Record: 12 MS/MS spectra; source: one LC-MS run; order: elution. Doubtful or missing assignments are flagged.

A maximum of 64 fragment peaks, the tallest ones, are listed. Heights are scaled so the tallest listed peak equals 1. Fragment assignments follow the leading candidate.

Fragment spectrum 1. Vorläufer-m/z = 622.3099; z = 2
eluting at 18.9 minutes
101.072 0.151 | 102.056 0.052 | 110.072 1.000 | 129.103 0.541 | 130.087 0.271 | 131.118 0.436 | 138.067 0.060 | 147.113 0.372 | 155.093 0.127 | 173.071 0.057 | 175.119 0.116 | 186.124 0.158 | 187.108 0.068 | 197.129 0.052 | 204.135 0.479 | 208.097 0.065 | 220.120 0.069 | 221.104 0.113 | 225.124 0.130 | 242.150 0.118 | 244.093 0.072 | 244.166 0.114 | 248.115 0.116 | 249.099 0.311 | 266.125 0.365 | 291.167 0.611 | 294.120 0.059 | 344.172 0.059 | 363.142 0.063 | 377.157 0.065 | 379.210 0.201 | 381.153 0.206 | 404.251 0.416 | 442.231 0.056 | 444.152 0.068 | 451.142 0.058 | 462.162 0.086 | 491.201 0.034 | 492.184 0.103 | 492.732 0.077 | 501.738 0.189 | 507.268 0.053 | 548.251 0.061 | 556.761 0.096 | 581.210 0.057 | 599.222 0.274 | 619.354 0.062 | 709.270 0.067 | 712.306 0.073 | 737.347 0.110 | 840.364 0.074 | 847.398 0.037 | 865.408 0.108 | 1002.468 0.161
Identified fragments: {"147.113": "y1 +K", "204.135": "y2 +G", "291.167": "y3 +S", "404.251": "y4 +L", "737.347": "y6 +DW[Dioxidation]", "865.408": "y7 +Q", "1002.468": "y8 +H", "501.738": "y8++", "242.150": "b2 +IQ", "379.210": "b3 +H", "507.268": "b4 +Q", "840.364": "b6 +DW[Dioxidation]", "129.103": "y1-H2O", "130.087": "y1-NH3", "186.124": "y2-H2O", "187.108": "y2-NH3", "847.398": "y7-H2O", "492.732": "y8-H2O++", "556.761": "y9-H2O++", "225.124": "b2-NH3", "244.093": "internal-QD", "266.125": "internal-QH", "381.153": "internal-HQD", "462.162": "internal-QDW[Dioxidation]", "599.222": "internal-HQDW[Dioxidation]", "101.072": "imm Q", "110.072": "imm H"}
Possible peptides:
- IQHQDW[Dioxidation]LSGK - 0.90
Intensity explained: 71%
Measured neutral mass: 1242.605 Da

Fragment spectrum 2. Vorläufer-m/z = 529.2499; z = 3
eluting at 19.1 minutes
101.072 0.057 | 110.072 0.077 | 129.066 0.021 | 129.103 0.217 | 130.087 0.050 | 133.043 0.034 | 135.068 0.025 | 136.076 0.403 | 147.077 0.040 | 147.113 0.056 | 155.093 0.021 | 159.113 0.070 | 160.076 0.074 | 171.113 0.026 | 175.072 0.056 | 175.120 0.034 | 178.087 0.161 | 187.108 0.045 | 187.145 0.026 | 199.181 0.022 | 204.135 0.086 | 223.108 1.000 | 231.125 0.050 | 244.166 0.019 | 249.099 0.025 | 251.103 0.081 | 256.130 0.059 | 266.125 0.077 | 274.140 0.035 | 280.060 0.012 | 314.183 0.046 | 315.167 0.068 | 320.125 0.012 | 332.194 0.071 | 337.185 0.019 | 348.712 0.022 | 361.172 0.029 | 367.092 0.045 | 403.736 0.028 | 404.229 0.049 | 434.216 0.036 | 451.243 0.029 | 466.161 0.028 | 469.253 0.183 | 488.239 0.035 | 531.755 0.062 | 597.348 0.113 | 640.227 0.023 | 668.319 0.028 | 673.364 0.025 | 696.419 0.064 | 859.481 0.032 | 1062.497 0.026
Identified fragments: {"147.113": "y1 +K", "204.135": "y2 +G", "332.194": "y3 +Q", "469.253": "y4 +H", "597.348": "y5 +K", "696.419": "y6 +V", "348.712": "y6++", "488.239": "y8++ +C[Trioxidation]Q", "1062.497": "y9 +S", "531.755": "y9++", "668.319": "y12++ +SSV", "251.103": "b2 +SY", "129.103": "y1-H2O", "130.087": "y1-NH3", "187.108": "y2-NH3", "314.183": "y3-H2O", "315.167": "y3-NH3", "451.243": "y4-H2O", "404.229": "y7-NH3++", "320.125": "b3-H2O", "223.108": "a2", "147.077": "internal-SS-CO", "175.072": "internal-SS", "256.130": "internal-SSV-H2O", "266.125": "internal-HQ", "274.140": "internal-SSV", "280.060": "internal-C[Trioxidation]Q", "361.172": "internal-SSVS", "367.092": "internal-SC[Trioxidation]Q", "466.161": "internal-VSC[Trioxidation]Q", "101.072": "imm Q", "110.072": "imm H", "136.076": "imm Y"}
Possible peptides:
- SYSSVSC[Trioxidation]QVKHQGK - 0.90
Intensity explained: 81%
Measured neutral mass: 1584.728 Da

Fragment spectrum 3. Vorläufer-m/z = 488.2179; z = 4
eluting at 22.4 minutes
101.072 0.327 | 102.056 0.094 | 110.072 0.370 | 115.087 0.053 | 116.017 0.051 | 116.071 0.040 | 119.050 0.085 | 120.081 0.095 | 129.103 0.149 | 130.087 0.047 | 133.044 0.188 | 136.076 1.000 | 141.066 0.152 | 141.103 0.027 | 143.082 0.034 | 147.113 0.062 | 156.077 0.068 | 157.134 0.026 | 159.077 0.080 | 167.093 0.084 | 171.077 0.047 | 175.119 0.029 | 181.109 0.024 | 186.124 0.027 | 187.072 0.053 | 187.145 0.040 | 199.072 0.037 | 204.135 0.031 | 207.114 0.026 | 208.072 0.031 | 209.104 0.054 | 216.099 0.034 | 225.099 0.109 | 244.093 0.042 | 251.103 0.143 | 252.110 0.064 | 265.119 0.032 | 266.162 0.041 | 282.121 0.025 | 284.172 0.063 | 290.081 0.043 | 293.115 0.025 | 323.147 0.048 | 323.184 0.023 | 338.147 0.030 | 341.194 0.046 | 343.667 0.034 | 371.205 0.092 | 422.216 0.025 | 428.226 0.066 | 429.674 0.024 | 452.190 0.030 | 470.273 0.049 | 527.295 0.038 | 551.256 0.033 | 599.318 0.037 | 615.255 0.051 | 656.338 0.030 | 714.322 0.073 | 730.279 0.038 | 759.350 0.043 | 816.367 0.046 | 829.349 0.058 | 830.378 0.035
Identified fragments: {"147.113": "y1 +K", "284.172": "y2 +H", "371.205": "y3 +S", "470.273": "y4 +V", "599.318": "y5 +E", "759.350": "y6 +C[Carbamidomethyl]", "830.378": "y7 +A", "244.093": "b2 +[Carbamidomethyl]-AD", "429.674": "b7++", "129.103": "y1-H2O", "130.087": "y1-NH3", "266.162": "y2-H2O", "101.072": "a1", "216.099": "a2", "181.109": "internal-AH-CO", "209.104": "internal-AH", "225.099": "internal-SH", "252.110": "internal-HN", "265.119": "internal-YE-CO", "290.081": "internal-C[Carbamidomethyl]E", "293.115": "internal-YE", "323.147": "internal-AHN", "338.147": "internal-EAH", "422.216": "internal-AHNV", "452.190": "internal-EAHN", "102.056": "imm E", "110.072": "imm H", "133.044": "imm C(cam)", "136.076": "imm Y"}
Possible peptides:
- [Carbamidomethyl]-ADYEAHNVYAC[Carbamidomethyl]EVSHK - 0.45
- ADYEAH[Carbamidomethyl]NVYAC[Carbamidomethyl]EVSHK - 0.20
- something unlisted - 0.35
Too few site-determining ions to place the modification firmly.
Measured neutral mass: 1948.842 Da

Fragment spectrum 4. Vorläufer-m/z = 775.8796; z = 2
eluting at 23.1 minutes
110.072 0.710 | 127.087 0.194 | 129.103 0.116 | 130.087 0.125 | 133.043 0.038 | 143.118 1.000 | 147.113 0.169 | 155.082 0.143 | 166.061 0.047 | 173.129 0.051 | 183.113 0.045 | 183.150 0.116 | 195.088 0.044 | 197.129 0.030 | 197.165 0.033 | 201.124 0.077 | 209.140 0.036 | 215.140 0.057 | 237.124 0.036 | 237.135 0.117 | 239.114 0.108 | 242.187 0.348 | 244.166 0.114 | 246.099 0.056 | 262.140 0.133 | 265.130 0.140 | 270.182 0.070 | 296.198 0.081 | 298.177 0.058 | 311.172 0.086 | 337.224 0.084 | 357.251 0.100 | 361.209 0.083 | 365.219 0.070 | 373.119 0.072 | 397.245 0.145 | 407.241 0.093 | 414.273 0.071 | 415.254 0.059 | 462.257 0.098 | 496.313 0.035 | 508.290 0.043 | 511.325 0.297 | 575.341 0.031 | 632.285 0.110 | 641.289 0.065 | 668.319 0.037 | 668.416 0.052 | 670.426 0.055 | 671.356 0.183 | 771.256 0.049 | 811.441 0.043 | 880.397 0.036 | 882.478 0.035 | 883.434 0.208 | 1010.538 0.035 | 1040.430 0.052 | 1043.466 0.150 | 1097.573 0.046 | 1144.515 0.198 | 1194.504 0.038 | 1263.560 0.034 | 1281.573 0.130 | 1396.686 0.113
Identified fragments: {"147.113": "y1 +K", "357.251": "y3 +PI", "414.273": "y4 +G", "511.325": "y5 +P", "671.356": "y6 +C[Carbamidomethyl]", "883.434": "y8 +PD", "1043.466": "y9 +C[Carbamidomethyl]", "1144.515": "y10 +T", "1281.573": "y11 +H", "641.289": "y11++", "270.182": "b2 +[Carbamidomethyl]-IV", "407.241": "b3 +H", "508.290": "b4 +T", "668.319": "b5 +C[Carbamidomethyl]", "880.397": "b7 +PD", "1040.430": "b8 +C[Carbamidomethyl]", "1194.504": "b10 +PG", "129.103": "y1-H2O", "130.087": "y1-NH3", "397.245": "y4-NH3", "1263.560": "y11-H2O", "632.285": "y11-H2O++", "143.118": "a1", "242.187": "a2", "127.087": "internal-PG-CO", "155.082": "internal-PG", "209.140": "internal-VH-CO", "237.135": "internal-VH", "239.114": "internal-HT", "365.219": "internal-PGPI", "373.119": "internal-C[Carbamidomethyl]PD", "110.072": "imm H", "133.043": "imm C(cam)"}
Possible peptides:
- [Carbamidomethyl]-IVHTC[Carbamidomethyl]PDC[Carbamidomethyl]PGPIK - 0.65
- something unlisted - 0.35
Measured neutral mass: 1549.745 Da

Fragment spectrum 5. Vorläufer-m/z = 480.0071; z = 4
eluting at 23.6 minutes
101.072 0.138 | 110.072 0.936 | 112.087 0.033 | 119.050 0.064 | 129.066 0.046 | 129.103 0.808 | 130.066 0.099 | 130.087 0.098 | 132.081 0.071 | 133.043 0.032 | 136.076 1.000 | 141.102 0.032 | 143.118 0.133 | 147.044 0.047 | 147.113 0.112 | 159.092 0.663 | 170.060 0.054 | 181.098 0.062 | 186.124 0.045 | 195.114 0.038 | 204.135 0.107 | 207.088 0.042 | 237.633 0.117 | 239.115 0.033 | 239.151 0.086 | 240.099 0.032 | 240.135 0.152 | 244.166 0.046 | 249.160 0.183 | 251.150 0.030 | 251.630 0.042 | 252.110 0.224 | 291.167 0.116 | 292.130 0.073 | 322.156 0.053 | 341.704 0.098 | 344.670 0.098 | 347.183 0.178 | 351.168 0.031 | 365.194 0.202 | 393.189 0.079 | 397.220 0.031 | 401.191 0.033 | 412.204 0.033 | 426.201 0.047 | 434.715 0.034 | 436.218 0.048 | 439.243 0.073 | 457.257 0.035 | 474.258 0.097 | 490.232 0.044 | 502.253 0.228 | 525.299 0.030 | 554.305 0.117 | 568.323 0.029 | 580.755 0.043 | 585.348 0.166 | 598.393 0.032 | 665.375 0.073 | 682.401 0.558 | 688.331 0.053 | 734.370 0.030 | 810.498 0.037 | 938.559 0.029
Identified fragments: {"147.113": "y1 +K", "244.166": "y2 +P", "585.348": "y5 +GQR", "682.401": "y6 +P", "341.704": "y6++", "810.498": "y7 +K", "938.559": "y8 +Q", "252.110": "b2 +HN", "365.194": "b3 +L", "502.253": "b4 +H", "251.630": "b4++", "688.331": "b5 +W", "344.670": "b5++", "426.201": "b6++ +Y", "490.232": "b7++ +Q", "129.103": "y1-H2O", "130.087": "y1-NH3", "568.323": "y5-NH3", "665.375": "y6-NH3", "525.299": "y9-NH3++", "347.183": "b3-H2O", "474.258": "a4", "251.150": "internal-LH", "292.130": "internal-YQ", "439.243": "internal-PGQR", "101.072": "imm Q", "110.072": "imm H", "112.087": "imm R-NH3", "136.076": "imm Y", "159.092": "imm W"}
Possible peptides:
- HNLHWYQQKPGQRPK - 0.99
Intensity explained: 74%
Measured neutral mass: 1915.999 Da
Termini: one end was not made by the enzyme

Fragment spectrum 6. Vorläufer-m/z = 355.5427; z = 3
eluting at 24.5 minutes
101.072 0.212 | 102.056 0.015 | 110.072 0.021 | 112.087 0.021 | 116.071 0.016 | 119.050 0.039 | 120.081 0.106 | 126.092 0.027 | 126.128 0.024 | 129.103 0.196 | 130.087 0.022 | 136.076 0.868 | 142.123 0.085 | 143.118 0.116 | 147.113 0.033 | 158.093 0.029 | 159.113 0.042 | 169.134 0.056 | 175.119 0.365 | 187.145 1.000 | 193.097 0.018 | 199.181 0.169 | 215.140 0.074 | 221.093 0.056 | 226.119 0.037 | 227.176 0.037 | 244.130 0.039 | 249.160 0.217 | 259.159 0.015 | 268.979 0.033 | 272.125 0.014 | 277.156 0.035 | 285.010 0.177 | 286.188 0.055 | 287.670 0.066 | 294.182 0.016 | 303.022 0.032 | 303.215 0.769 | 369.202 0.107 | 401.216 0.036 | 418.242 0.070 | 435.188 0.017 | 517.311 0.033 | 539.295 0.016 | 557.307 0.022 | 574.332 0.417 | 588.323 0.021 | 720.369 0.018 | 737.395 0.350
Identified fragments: {"175.119": "y1 +R", "303.215": "y2 +K", "418.242": "y3 +N[Deamidated]", "517.311": "y4 +V", "259.159": "y4++", "574.332": "y5 +G", "287.670": "y5++", "737.395": "y6 +Y", "369.202": "y6++", "215.140": "b2 +TL", "158.093": "y1-NH3", "286.188": "y2-NH3", "401.216": "y3-NH3", "557.307": "y5-NH3", "720.369": "y6-NH3", "187.145": "a2", "193.097": "internal-YG-CO", "199.181": "internal-LI-CO", "221.093": "internal-YG", "227.176": "internal-LI", "244.130": "internal-N[Deamidated]K", "249.160": "internal-IY-CO", "272.125": "internal-GVN[Deamidated]", "277.156": "internal-IY", "435.188": "internal-YGVN[Deamidated]", "112.087": "imm R-NH3", "136.076": "imm Y"}
Possible peptides:
- TLIYGVN[Deamidated]KR - 0.99
Intensity explained: 79%
Measured neutral mass: 1063.606 Da

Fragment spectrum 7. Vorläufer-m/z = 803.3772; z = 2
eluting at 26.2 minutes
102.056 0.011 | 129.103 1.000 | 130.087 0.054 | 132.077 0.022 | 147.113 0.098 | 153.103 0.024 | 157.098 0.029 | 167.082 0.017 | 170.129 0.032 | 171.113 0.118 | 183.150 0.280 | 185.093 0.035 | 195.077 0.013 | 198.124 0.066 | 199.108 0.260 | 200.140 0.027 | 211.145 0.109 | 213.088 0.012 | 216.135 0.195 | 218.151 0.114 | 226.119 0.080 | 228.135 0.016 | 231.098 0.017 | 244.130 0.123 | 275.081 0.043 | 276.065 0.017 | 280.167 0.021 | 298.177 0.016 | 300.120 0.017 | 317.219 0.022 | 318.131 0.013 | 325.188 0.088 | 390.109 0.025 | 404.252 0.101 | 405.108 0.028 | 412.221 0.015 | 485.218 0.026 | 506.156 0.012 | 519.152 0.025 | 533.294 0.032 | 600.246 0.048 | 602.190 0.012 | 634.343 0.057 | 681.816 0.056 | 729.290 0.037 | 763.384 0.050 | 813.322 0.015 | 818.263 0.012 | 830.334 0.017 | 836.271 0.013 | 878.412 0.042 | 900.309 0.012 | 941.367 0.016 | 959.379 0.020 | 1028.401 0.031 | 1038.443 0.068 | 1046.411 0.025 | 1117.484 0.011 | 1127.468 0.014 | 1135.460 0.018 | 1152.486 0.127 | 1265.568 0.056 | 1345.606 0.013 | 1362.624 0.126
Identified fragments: {"147.113": "y1 +K", "218.151": "y2 +A", "1345.606": "y12", "941.367": "b8", "129.103": "y1-H2O", "130.087": "y1-NH3", "200.140": "y2-H2O", "102.056": "imm E"}
Possible peptides:
- KMYGC[Carbamidomethyl]TEAFLADAK as its M+1 isotope - 0.60
- something unlisted - 0.40
Measured neutral mass: 1604.740 Da (M+1 peak)

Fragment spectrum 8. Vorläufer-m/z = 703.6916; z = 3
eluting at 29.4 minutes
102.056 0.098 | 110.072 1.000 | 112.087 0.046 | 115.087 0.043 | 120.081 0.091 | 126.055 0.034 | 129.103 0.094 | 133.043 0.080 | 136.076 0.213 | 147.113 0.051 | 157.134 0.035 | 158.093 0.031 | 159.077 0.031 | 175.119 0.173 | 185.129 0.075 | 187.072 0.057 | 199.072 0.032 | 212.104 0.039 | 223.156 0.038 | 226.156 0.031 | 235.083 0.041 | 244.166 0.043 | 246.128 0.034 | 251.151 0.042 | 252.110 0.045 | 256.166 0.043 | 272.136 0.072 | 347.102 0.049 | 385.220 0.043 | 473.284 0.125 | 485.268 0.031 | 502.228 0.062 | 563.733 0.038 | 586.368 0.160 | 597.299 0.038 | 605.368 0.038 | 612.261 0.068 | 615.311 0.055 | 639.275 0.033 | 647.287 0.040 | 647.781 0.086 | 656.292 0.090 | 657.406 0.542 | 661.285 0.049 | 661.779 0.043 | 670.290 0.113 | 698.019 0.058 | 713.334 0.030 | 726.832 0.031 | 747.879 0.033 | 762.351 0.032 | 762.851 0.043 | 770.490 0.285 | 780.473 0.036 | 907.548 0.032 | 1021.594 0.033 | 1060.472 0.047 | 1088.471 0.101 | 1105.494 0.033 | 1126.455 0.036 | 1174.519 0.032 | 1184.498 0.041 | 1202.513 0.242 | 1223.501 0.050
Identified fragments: {"175.119": "y1 +R", "473.284": "y4 +ALN", "586.368": "y5 +L", "657.406": "y6 +A", "770.490": "y7 +L", "907.548": "y8 +H", "1021.594": "y9 +N", "747.879": "y13++", "502.228": "b4", "615.311": "b5 +L", "1088.471": "b9", "1202.513": "b10 +N", "670.290": "b11++ +H", "726.832": "b12++ +L", "762.351": "b13++ +A", "158.093": "y1-NH3", "272.136": "y2-NH3", "385.220": "y3-NH3", "199.072": "b2-H2O", "597.299": "b5-H2O", "1184.498": "b10-H2O", "661.285": "b11-H2O++", "661.779": "b11-NH3++", "102.056": "a1", "1060.472": "a9", "1174.519": "a10", "698.019": "prec-NH3+++", "157.134": "internal-LA-CO", "185.129": "internal-LA", "223.156": "internal-HL-CO", "251.151": "internal-HL", "252.110": "internal-NH", "256.166": "internal-ALA", "110.072": "imm H", "112.087": "imm R-NH3", "133.043": "imm C(cam)", "762.851": "b13++ iso1"}
Possible peptides:
- ESERLPC[Carbamidomethyl]SENHLALALNR - 0.99
Intensity explained: 74%
Measured neutral mass: 2108.053 Da
Termini: one end was not made by the enzyme

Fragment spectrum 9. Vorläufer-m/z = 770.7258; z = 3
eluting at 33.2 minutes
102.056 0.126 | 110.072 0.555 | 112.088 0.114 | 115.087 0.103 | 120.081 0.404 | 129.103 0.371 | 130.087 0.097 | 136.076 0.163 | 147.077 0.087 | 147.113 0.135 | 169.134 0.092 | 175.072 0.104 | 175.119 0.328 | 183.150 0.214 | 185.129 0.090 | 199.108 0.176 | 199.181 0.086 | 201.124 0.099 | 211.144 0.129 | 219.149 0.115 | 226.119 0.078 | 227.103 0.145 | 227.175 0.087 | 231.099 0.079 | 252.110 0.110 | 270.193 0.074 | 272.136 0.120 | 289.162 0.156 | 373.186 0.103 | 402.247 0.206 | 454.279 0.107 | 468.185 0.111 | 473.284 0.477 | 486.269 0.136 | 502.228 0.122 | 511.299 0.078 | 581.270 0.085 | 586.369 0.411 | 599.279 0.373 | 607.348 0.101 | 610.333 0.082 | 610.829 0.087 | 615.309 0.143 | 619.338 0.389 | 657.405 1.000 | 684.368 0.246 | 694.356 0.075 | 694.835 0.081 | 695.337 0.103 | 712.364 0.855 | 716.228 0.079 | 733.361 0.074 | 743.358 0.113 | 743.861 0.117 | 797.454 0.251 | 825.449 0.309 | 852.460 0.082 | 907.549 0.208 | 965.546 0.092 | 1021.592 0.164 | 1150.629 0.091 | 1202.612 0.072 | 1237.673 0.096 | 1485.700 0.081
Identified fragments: {"175.119": "y1 +R", "289.162": "y2 +N", "402.247": "y3 +L", "473.284": "y4 +A", "586.369": "y5 +L", "657.405": "y6 +A", "907.549": "y8 +HL", "454.279": "y8++", "1021.592": "y9 +N", "511.299": "y9++", "1150.629": "y10 +E", "1237.673": "y11 +S", "619.338": "y11++", "694.835": "y12++ +C[Trioxidation]", "743.358": "y13++ +P", "211.144": "b2 +LP", "712.364": "b6", "825.449": "b7 +L", "272.136": "y2-NH3", "610.333": "y11-H2O++", "610.829": "y11-NH3++", "694.356": "b6-H2O", "695.337": "b6-NH3", "183.150": "a2", "684.368": "a6", "797.454": "a7", "185.129": "internal-LA", "199.108": "internal-PE-CO", "227.103": "internal-PE", "252.110": "internal-NH", "270.193": "internal-RL", "373.186": "internal-SER", "468.185": "internal-SENH", "486.269": "internal-SERL", "502.228": "internal-ESER", "599.279": "internal-PESER", "716.228": "internal-PC[Trioxidation]SENH", "102.056": "imm E", "110.072": "imm H", "112.088": "imm R-NH3", "743.861": "y13++ iso1"}
Possible peptides:
- LPESERLPC[Trioxidation]SENHLALALNR - 0.90
Intensity explained: 76%
Measured neutral mass: 2309.156 Da

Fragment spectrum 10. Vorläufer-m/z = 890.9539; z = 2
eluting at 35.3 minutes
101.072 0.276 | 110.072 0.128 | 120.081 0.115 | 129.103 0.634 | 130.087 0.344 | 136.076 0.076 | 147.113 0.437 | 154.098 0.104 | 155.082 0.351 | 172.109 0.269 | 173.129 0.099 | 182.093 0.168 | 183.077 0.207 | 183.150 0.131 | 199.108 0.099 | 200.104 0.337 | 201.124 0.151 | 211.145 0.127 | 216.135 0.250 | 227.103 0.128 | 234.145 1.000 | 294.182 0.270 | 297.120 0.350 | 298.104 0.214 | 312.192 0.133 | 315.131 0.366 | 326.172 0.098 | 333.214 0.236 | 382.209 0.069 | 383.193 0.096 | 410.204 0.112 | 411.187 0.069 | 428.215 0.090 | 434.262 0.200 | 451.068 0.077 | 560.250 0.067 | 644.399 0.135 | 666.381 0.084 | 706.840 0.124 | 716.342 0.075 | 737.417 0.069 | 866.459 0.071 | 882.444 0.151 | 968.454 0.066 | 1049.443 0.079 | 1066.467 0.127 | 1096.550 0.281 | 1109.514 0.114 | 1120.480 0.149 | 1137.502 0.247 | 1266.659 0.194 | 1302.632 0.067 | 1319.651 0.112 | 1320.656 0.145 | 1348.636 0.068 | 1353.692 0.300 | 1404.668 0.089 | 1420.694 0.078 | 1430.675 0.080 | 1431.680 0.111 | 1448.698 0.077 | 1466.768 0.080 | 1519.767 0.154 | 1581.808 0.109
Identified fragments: {"147.113": "y1 +K", "234.145": "y2 +S", "333.214": "y3 +V", "434.262": "y4 +T", "644.399": "y6 +PL", "866.459": "y8 +E[Cation:Na]A", "1096.550": "y10 +TE", "1266.659": "y12 +GI", "1353.692": "y13 +S", "1466.768": "y14 +L", "1581.808": "y15 +D", "200.104": "b2 +QA", "315.131": "b3 +D", "428.215": "b4 +L", "1066.467": "b10", "1137.502": "b11 +A", "1448.698": "b14 +PLT", "129.103": "y1-H2O", "130.087": "y1-NH3", "216.135": "y2-H2O", "182.093": "b2-H2O", "183.077": "b2-NH3", "297.120": "b3-H2O", "298.104": "b3-NH3", "410.204": "b4-H2O", "411.187": "b4-NH3", "1049.443": "b10-NH3", "1120.480": "b11-NH3", "1430.675": "b14-H2O", "101.072": "a1", "172.109": "a2", "1109.514": "a11", "1420.694": "a14", "882.444": "prec-NH3++", "173.129": "internal-LS-CO", "183.150": "internal-PL-CO", "201.124": "internal-LS", "211.145": "internal-PL", "294.182": "internal-PLT-H2O", "312.192": "internal-PLT", "1431.680": "b14-H2O iso1"}
Possible peptides:
- QADLSGITEEAPLTVSK + a sodium ion in place of a proton (+21.982 Da) (site open) - 0.90
Measured neutral mass: 1779.893 Da

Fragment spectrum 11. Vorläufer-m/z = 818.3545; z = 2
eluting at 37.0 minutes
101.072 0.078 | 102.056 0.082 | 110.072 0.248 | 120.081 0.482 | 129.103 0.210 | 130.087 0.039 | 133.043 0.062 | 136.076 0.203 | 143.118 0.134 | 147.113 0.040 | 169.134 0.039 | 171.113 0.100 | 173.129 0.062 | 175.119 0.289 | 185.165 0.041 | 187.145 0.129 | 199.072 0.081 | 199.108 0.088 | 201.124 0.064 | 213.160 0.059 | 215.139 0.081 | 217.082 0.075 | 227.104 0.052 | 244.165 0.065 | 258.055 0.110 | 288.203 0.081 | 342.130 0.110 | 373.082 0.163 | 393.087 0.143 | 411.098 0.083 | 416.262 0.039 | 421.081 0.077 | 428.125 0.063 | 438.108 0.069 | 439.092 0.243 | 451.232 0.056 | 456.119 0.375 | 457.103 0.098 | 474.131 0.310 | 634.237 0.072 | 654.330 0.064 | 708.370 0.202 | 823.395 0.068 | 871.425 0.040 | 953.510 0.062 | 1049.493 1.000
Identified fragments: {"175.119": "y1 +R", "416.262": "y3 +IQ", "708.370": "y5 +YE", "823.395": "y6 +D", "1049.493": "y8 +PE", "258.055": "b2 +C[Carbamidomethyl]N[Ammonia-loss]", "373.082": "b3 +D", "474.131": "b4 +T", "456.119": "b4-H2O", "457.103": "b4-NH3", "133.043": "a1", "187.145": "internal-TI-CO", "199.072": "internal-DT-H2O", "199.108": "internal-PE-CO", "215.139": "internal-TI", "217.082": "internal-DT", "227.104": "internal-PE", "342.130": "internal-PED", "634.237": "internal-PEDYE", "101.072": "imm Q", "102.056": "imm E", "136.076": "imm Y"}
Possible peptides:
- C[Carbamidomethyl]N[Ammonia-loss]DTIPEDYEIQR - 0.75
- something unlisted - 0.25
Measured neutral mass: 1634.694 Da

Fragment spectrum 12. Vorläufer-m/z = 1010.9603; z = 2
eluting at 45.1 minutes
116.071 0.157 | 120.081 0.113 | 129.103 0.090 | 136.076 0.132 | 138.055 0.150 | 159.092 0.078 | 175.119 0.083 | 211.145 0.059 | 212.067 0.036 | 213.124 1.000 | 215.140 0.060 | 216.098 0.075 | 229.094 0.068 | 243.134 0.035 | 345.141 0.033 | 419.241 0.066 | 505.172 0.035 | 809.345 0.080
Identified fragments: {"116.071": "y1 +P", "213.124": "y2 +P", "216.098": "b2 +[Carbamidomethyl]-SA", "345.141": "b3 +E", "505.172": "b4 +C[Carbamidomethyl]", "211.145": "internal-LP", "159.092": "imm W"}
Possible peptides:
- [Carbamidomethyl]-SAEC[Carbamidomethyl]PGPAQEDNPWVLPP - 0.35
- something unlisted - 0.65
Measured neutral mass: 2019.906 Da

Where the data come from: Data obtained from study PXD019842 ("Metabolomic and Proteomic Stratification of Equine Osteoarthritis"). Source organism: Equus caballus. Recorded for this sample: material: synovial fluid; extract: native (no depletion). The proteins were cleaved with trypsin. Instrument = Q Exactive.